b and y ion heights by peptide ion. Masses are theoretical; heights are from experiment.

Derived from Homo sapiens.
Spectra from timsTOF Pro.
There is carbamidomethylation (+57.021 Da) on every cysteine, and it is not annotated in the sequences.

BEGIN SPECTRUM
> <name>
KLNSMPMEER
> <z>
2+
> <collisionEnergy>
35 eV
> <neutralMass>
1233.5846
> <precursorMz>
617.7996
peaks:
356.229|524 [b3] 574.302|437 [b5] 661.297|999 [y5] 792.338|824 [y6] 802.395|799 [b7]
879.370|799 [y7] 931.438|487 [b8] 993.413|762 [y8] 1106.497|487 [y9]
END SPECTRUM

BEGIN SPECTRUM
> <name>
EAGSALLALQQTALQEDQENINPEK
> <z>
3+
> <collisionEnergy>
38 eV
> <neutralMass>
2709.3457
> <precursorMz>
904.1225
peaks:
373.208|416 [y3] 487.251|483 [y4] 529.262|483 [b6] 600.335|166 [y5] 642.346|508 [b7]
713.383|616 [b8] 714.378|649 [y6] 764.368|741 [y13++] 814.892|999 [y14++] 826.467|425 [b9]
843.421|483 [y7] 999.492|591 [y17++] 1082.584|375 [b11] 1086.506|575 [y9] 1215.549|350 [y10]
1254.669|75 [b13] 1255.640|483 [y23++] 1527.729|275 [y13]
END SPECTRUM

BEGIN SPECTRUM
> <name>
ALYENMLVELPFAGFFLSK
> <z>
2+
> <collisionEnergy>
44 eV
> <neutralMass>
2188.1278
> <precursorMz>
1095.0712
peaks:
347.229|634 [y3] 494.297|969 [y4] 591.277|515 [b5] 641.366|567 [y5] 698.387|425 [y6]
722.318|522 [b6] 835.402|380 [b7] 916.493|999 [y8] 934.470|500 [b8] 1013.545|589 [y9]
1176.597|298 [b10] 1255.672|753 [y11] 1467.825|343 [y13]
END SPECTRUM

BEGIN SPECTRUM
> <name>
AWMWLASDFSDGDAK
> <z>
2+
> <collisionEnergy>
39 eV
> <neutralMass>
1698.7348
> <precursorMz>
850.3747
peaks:
218.150|459 [y2] 258.124|844 [b2] 389.164|648 [b3] 390.198|601 [y4] 505.225|405 [y5]
575.244|574 [b4] 592.257|493 [y6] 688.328|749 [b5] 739.326|621 [y7] 759.365|540 [b6]
846.397|223 [b7] 854.353|317 [y8] 941.385|236 [y9] 1012.422|999 [y10] 1125.506|479 [y11]
1311.585|439 [y12] 1442.626|230 [y13]
END SPECTRUM